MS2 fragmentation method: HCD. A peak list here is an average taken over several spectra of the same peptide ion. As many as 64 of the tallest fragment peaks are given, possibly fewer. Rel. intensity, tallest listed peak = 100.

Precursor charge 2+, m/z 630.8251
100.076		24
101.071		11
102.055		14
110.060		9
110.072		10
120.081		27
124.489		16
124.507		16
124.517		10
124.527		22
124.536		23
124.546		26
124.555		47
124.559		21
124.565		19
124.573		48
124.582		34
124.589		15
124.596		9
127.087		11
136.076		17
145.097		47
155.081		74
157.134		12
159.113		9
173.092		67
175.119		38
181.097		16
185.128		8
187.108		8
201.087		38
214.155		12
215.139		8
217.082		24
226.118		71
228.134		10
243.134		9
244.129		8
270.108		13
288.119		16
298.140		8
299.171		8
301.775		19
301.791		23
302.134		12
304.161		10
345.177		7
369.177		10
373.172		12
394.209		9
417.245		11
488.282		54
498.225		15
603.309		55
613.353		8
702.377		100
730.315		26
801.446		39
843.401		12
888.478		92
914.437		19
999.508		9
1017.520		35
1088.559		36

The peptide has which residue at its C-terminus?
Arginine (R)

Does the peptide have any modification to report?
No, there is none to report.

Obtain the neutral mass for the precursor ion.
1259.636 Da, which is the difference m/z − 1.00728 multiplied by 2.

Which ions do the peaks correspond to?
175.119 is y1+ +R, 304.161 is y2+ +E, 417.245 is y3+ +I, 488.282 is y4+ +A, 603.309 is y5+ +D, 702.377 is y6+ +V, 801.446 is y7+ +V, 888.478 is y8+ +S, 1017.520 is y9+ +E, 1088.559 is y10+ +A, 173.092 is b2+ +AT, 244.129 is b3+ +A, 373.172 is b4+ +E, 999.508 is y9-H2O+, 155.081 is b2-H2O+, 226.118 is b3-H2O+, 145.097 is a2+, 345.177 is a4+, 157.134 is int. AI-CO, 159.113 is int. SV-CO, 185.128 is int. AI, 187.108 is int. SV, 201.087 is int. AE, 215.139 is int. IE-CO, 217.082 is int. ES, 243.134 is int. IE, 270.108 is int. AES-H2O, 288.119 is int. AES, 302.134 is int. TAE, 102.055 is Imm-E

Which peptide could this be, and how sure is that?
1) ATAESVVDAIER: confident

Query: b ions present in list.
b2, b3 and b4.

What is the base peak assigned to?
What appears at m/z 702.377 is y6+, namely the last 6 residues (VDAIER), charge 1+.